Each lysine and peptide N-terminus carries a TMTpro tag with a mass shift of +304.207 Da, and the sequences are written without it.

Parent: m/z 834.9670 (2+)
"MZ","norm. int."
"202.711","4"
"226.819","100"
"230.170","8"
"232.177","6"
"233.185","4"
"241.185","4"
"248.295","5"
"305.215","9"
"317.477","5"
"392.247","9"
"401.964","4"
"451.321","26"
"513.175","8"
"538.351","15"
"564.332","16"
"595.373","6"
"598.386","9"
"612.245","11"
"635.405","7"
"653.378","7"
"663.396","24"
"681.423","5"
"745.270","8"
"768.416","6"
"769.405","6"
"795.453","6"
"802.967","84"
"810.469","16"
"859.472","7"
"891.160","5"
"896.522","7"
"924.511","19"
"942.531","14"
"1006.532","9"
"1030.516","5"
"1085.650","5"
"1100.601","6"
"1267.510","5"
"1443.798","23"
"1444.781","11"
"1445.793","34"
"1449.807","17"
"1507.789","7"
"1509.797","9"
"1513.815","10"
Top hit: STAVFNM[+15.9949]FK
Certainty: high, 99%
Elemental formula: C64[13C]14H123N13[15N]4O20S; Matched intensity: 40%; Backbone bonds with an ion: 7 of 8; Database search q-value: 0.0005; Stretches of unproven order: T2-A3
Ion assignments:
451.321  y(1)
598.386  y(2)
859.472  y(4)
1006.532  y(5)
392.247  b(1)
564.332  b(3)
663.396  b(4)
810.469  b(5)
924.511  b(6)
681.423  y(3)-CH4SO
635.405  a(4)
896.522  a(6)
802.967  precursor-CH4SO++
305.215  intact tag

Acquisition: Protein cleavage by trypsin. Data acquired on Orbitrap Fusion Lumos.